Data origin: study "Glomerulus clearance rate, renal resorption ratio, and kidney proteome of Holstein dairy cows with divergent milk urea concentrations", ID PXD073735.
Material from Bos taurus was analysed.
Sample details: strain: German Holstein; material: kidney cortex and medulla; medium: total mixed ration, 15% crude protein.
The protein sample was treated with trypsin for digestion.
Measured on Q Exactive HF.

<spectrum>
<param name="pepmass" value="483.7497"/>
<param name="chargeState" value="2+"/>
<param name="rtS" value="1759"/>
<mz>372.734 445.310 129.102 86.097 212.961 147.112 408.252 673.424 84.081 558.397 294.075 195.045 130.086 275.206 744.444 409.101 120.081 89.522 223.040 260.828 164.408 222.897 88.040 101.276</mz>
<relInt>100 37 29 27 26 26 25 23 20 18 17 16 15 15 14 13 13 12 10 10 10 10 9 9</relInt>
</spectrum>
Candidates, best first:
  C(triox)AADLGLKK (prob. 0.90)
Elemental formula: C39H71N11O15S
Precursor mass error: -0.3 ppm
Intensity explained: 80%
Cleavages seen: 7 of 8
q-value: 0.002
Measured neutral mass: 965.485 Da
Stretches of unproven order: G6-L7
Marked peaks: 84.081 is imm. K-NH3 | 86.097 is imm. L/I | 88.040 is imm. D | 129.102 is y1-H2O | 130.086 is y1-NH3 | 147.112 is y1 | 195.045 is a2 | 223.040 is b2 | 275.206 is y2 | 294.075 is b3 | 372.734 is y7 2+ | 408.252 is y8 2+ | 409.101 is b4 | 445.310 is y4 | 558.397 is y5 | 673.424 is y6